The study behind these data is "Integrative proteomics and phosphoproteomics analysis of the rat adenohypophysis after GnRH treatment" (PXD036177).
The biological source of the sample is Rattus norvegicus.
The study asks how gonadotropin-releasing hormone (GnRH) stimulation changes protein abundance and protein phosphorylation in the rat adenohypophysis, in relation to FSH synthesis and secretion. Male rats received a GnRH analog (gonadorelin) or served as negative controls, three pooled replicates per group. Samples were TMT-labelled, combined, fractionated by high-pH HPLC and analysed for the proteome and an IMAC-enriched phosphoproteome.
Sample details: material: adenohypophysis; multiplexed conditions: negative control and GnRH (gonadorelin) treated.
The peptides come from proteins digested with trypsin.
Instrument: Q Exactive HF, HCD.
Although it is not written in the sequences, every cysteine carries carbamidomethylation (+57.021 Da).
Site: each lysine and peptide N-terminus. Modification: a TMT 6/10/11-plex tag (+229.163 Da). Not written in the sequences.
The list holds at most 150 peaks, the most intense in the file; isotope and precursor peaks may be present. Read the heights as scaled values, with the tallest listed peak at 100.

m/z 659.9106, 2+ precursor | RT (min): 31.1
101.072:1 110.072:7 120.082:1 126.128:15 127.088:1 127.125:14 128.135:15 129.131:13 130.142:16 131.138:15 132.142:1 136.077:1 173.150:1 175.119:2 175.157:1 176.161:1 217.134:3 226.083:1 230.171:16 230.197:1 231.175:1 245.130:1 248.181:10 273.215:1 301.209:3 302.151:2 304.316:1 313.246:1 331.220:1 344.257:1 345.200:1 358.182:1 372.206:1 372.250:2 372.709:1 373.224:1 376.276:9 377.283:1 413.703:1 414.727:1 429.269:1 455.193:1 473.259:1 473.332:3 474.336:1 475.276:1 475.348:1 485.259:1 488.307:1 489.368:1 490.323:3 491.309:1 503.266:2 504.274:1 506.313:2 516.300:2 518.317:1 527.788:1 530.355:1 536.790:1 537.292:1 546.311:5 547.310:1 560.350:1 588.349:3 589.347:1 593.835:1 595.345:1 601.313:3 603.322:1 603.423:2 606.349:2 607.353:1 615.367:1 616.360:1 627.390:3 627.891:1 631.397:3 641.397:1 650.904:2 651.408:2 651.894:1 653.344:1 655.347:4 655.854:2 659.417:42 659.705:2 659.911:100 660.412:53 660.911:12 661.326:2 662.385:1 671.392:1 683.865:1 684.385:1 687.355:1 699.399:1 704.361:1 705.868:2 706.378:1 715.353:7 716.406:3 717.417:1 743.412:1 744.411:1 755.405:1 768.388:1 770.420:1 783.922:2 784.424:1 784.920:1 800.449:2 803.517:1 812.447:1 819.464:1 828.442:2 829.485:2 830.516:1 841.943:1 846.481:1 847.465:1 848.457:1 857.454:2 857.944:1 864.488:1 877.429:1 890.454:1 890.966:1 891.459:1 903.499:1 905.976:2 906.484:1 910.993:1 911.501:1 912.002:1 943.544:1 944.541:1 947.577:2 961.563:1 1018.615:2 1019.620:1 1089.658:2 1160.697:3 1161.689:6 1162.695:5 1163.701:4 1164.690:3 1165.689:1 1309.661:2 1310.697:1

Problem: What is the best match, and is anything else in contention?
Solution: AAGSSLLNK
Conf.: 0.99

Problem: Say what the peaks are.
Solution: 659.911: prec++ | 660.412: prec++ 13C | 130.142: tag reporter | 230.171: tag ion | 126.128: tag reporter | 131.138: tag reporter | 128.135: tag reporter | 127.125: tag reporter | 129.131: tag reporter | 660.911: prec++ 13C2 | 376.276: y1 | 716.406: b6 | 301.209: b1 | 490.323: y2 | 1018.615: y8 | 650.904: prec-H2O++ | 651.408: prec-H2O++ 13C | 372.250: b2 | 516.300: b4 | 829.485: b7 | 947.577: y7 | 273.215: a1 | 231.175: tag ion 13C | 429.269: b3 | 944.541: b8 13C | 943.544: b8 | 603.322: b5 | 1019.620: y8 13C | 803.517: y5 | 132.142: tag reporter 13C | 344.257: a2 | 488.307: a4

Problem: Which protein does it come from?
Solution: O-phosphoseryl-tRNA(Sec) selenium transferase (Sepsecs, A6IJH3), residues 108 to 116.